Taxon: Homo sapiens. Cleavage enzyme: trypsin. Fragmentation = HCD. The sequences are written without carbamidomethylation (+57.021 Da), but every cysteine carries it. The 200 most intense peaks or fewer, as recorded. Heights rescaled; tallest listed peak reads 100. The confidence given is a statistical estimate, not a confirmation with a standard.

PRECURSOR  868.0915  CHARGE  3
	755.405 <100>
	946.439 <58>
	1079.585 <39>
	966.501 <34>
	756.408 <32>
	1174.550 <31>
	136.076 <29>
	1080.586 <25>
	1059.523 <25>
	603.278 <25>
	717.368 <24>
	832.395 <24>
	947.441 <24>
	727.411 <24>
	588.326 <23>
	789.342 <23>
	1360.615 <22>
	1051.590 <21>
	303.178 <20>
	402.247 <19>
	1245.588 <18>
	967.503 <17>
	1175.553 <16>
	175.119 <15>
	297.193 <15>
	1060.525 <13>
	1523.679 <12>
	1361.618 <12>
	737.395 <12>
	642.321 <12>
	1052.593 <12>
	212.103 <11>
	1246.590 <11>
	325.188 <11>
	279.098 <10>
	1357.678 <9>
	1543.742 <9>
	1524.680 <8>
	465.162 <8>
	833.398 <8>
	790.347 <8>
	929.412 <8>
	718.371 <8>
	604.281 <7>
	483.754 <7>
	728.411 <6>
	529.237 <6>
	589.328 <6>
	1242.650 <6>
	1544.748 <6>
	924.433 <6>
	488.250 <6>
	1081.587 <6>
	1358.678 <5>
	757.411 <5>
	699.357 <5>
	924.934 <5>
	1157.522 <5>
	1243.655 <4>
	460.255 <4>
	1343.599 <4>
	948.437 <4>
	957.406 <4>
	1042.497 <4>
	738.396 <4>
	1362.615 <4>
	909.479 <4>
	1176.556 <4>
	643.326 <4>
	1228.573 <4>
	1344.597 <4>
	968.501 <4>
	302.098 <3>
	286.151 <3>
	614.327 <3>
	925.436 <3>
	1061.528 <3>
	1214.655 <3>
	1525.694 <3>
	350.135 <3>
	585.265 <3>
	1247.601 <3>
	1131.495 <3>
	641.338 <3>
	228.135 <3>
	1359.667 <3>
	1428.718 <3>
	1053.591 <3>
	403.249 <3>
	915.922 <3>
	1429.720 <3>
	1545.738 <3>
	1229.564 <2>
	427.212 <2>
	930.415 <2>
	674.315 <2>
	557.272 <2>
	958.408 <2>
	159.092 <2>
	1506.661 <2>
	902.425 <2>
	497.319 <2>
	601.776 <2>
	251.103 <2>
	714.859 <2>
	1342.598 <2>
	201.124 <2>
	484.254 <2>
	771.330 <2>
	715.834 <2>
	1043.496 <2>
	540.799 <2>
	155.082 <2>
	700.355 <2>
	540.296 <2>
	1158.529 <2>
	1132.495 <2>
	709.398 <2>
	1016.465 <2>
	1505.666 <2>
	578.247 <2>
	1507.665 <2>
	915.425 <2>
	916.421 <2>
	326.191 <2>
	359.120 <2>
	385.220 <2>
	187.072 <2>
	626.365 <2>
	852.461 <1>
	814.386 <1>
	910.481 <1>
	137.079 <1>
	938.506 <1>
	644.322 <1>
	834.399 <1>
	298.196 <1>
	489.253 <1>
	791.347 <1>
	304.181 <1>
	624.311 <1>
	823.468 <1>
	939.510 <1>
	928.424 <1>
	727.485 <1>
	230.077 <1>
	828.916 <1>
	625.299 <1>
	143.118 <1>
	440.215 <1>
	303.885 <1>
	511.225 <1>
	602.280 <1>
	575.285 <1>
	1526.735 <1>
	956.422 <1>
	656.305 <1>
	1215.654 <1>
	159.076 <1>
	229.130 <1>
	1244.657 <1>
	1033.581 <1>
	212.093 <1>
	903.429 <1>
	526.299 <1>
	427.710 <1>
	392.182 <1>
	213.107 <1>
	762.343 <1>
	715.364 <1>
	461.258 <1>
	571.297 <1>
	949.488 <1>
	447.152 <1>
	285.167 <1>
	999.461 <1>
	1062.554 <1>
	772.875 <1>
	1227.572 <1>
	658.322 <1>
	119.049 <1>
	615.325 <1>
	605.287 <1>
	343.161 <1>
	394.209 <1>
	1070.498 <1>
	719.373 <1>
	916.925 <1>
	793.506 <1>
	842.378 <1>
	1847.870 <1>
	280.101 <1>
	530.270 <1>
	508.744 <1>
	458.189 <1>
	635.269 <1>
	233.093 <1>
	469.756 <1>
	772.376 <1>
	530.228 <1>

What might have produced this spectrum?
EENRIIPGGIYDADLNDEWVQR
Confidence: 99%

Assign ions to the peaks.
y1 (175.119), y2 (303.178), y3 (402.247), y4 (588.326), y5 (717.368), y6 (832.395), y7 (946.439), y8 (1059.523), y8²⁺ (530.270), y9 (1174.550), y10 (1245.588), y11 (1360.615), y12 (1523.679), y12²⁺ (762.343), y16 (1847.870), y16²⁺ (924.433), b4 (529.237), b5 (642.321), b6 (755.405), b7 (852.461), b8 (909.479), b9 (966.501), b9²⁺ (483.754), b10 (1079.585), b10²⁺ (540.296), b11 (1242.650), b12 (1357.678), b13 (1428.718), b13²⁺ (714.859), b14 (1543.742), b14²⁺ (772.376), b15²⁺ (828.916), y2-H2O (285.167), y2-NH3 (286.151), y3-NH3 (385.220), y4-NH3 (571.297), y5-H2O (699.357), y6-H2O (814.386), y7-H2O (928.424), y7-NH3 (929.412), y8-NH3 (1042.497), y9-NH3 (1157.522), y10-H2O (1227.572), y11-H2O (1342.598), y11-NH3 (1343.599), y12-H2O (1505.666), y12-NH3 (1506.661), y16-H2O²⁺ (915.425), y16-NH3²⁺ (915.922), b4-H2O (511.225), b5-H2O (624.311), b5-NH3 (625.299), b6-H2O (737.395), b10-NH3 (1062.554), b18-NH3²⁺ (999.461), a5 (614.327), a6 (727.411), a9 (938.506), a10 (1051.590), a11 (1214.655), int(PG) (155.082), int(DA-CO) (159.076), int(DA) (187.072), int(PGG) (212.103), int(LN) (228.135), int(ND) (230.077), int(YD-CO) (251.103), int(YD) (279.098), int(DAD) (302.098), int(IPGG) (325.188), int(DLN) (343.161), int(YDA) (350.135), int(NDE) (359.120), int(IYD) (392.182), int(DLND) (458.189), int(YDAD) (465.162), int(PGGIY) (488.250), int(NRII) (497.319), int(DEWV) (530.228), int(PGGIYD) (603.278), immonium Y (136.076), immonium W (159.092), immonium Y+i (137.079), int(PGG)+i (213.107), int(YD)+i (280.101), y2+i (304.181), int(IPGG)+i (326.191), y3+i (403.249), b9²⁺+i (484.254), int(PGGIY)+i (489.253), b10²⁺+i (540.799), y4+i (589.328), int(PGGIYD)+i (604.281), int(PGGIYD)+2i (605.287), a5+i (615.325), b5+i (643.326), y5-H2O+i (700.355), b13²⁺+i (715.364), y5+i (718.371), y5+2i (719.373), a6+i (728.411), b6-H2O+i (738.396), b6+i (756.408), b6+2i (757.411), b14²⁺+i (772.875), y6+i (833.398), y6+2i (834.399), b8+i (910.481), y16-NH3²⁺+i (916.421), y16-NH3²⁺+2i (916.925), y16²⁺+i (924.934), y16²⁺+2i (925.436), y7-NH3+i (930.415), a9+i (939.510), y7+i (947.441), y7+2i (948.437), b9+i (967.503), b9+2i (968.501), y8-NH3+i (1043.496), a10+i (1052.593), a10+2i (1053.591), y8+i (1060.525), y8+2i (1061.528), b10+i (1080.586), b10+2i (1081.587), y9-NH3+i (1158.529), y9+i (1175.553), y9+2i (1176.556), a11+i (1215.654), b11+i (1243.655), b11+2i (1244.657), y10+i (1246.590), y10+2i (1247.601), y11-NH3+i (1344.597), b12+i (1358.678), y11+i (1361.618), y11+2i (1362.615), b13+i (1429.720), y12-NH3+i (1507.665), y12+i (1524.680), y12+2i (1525.694), b14+i (1544.748), b14+2i (1545.738)

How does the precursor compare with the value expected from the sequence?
+2.6 ppm, based on a calculated m/z of 868.0893.

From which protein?
Cystatin-S (CST4, P01036), residues 25 to 46.